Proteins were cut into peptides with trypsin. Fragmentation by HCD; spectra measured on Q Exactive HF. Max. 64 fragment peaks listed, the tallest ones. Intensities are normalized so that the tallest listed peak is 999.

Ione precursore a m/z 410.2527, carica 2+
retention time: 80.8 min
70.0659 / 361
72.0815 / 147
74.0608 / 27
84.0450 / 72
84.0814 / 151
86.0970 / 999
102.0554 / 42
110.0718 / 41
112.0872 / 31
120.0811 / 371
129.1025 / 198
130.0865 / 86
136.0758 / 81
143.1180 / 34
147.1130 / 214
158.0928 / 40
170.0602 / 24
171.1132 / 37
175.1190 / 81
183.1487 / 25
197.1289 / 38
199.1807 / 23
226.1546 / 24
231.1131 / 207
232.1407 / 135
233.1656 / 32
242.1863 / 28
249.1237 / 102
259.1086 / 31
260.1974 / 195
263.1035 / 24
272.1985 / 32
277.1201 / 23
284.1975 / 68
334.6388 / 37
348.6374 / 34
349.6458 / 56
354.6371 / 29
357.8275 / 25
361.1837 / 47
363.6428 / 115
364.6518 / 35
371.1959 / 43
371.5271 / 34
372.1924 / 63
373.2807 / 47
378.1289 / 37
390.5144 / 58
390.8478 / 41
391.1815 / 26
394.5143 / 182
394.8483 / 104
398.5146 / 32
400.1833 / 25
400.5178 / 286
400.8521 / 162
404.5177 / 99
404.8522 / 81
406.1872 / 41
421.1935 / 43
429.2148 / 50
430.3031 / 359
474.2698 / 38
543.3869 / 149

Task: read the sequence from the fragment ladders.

Neutral precursor mass: 818.491 Da, from m/z 410.2527 at charge 2+.

y ladder as read from the C-terminus, with water plus a proton (19.018) as the base:
y1 147.1130: +128.0952 = K
y2 260.1974: +113.0844 = L/I
y3 373.2807: +113.0833 = L/I
y4 430.3031: +57.0224 = G
y5 543.3869: +113.0838 = L/I
How far from the last y ion to MH+? 276.11 = a gap that could be E + F

From these steps alone: {276.11}LGLLK. L = Leu or Ile.

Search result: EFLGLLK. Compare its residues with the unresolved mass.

276.11 Da is EF, whose residues add up to 276.111.
Peptide mass: 818.490 Da (calculated).

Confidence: 98%
Labelled peaks: imm(L/I) at 86.0970 | imm(F) at 120.0811 | y4 at 430.3031 | y1 at 147.1130 | y1-H2O at 129.1025 | y2 at 260.1974 | imm(K-NH3) at 84.0814 | y5 at 543.3869 | a2 at 249.1237 | y1-NH3 at 130.0865 | imm(E-H2O) at 84.0450 | internal LGL at 284.1975 | b3-H2O at 372.1924 | b4-H2O at 429.2148 | y3 at 373.2807 | a1 at 102.0554 | internal LG at 171.1132 | internal LG-CO at 143.1180 | y5++ at 272.1985 | b2-H2O at 259.1086 | y2-H2O at 242.1863 | b2 at 277.1201